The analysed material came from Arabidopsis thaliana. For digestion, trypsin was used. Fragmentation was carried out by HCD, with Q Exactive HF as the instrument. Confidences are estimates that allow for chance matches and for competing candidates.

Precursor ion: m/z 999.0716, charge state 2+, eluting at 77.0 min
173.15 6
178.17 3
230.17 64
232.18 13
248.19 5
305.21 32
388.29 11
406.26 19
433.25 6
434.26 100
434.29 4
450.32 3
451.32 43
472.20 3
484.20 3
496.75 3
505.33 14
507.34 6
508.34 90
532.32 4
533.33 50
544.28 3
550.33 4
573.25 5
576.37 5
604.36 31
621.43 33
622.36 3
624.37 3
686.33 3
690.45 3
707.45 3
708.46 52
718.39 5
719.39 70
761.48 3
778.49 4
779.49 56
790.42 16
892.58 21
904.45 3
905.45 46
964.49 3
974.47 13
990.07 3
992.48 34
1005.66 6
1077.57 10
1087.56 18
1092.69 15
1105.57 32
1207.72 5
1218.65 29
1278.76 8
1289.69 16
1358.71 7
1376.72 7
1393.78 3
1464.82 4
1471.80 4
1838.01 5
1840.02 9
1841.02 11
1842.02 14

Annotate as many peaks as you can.
  451.32 y1 +K(tmtpro)
  508.34 y2 +G
  621.43 y3 +L
  708.46 y4 +S
  779.49 y5 +A
  892.58 y6 +I
  1005.66 y7 +L
  1092.69 y8 +S
  1207.72 y9 +D
  1278.76 y10 +A
  1393.78 y11 +D
  1464.82 y12 +A
  434.26 b1 +(tmtpro)-E
  533.33 b2 +V
  604.36 b3 +A
  719.39 b4 +D
  790.42 b5 +A
  905.45 b6 +D
  992.48 b7 +S
  1105.57 b8 +L
  1218.65 b9 +I
  1289.69 b10 +A
  1376.72 b11 +S
  434.29 y1-NH3
  690.45 y4-H2O
  761.48 y5-H2O
  974.47 b7-H2O
  1087.56 b8-H2O
  1358.71 b11-H2O
  1471.80 b12-H2O
  406.26 a1
  505.33 a2
  576.37 a3
  964.49 a7
  1077.57 a8
  990.07 p-H2O(2+)
  305.21 intact tag

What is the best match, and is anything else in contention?
1) (tmtpro)-EVADADSLIASLGK(tmtpro) | confident

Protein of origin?
Monodehydroascorbate reductase, chloroplastic/mitochondrial (MDAR5, P92947), residues 202 to 215; number of other genes with the same peptide: 3.

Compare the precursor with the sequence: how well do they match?
Theory gives m/z 999.0742; the error is then -2.6 ppm.

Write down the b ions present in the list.
b1, b2, b3, b4, b5, b6, b7, b8, b9, b10 and b11.